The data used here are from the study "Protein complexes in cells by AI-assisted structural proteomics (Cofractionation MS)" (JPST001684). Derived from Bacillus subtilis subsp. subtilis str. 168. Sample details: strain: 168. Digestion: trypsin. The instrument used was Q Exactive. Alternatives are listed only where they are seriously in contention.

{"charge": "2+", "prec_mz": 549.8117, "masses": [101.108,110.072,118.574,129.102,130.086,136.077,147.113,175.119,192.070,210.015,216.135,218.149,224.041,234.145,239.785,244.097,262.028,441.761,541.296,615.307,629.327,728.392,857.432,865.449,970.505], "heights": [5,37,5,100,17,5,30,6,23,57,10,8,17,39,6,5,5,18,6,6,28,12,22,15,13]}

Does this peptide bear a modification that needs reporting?
Negative.

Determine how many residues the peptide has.
A total of 10 residues.

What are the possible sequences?
- KLVEPQGEAK 0.98

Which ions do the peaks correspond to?
147.113	y1
218.149	y2
629.327	y6
857.432	y8
970.505	y9
129.102	y1-18
130.086	y1-17
101.108	a1
541.296	precursor-17^2+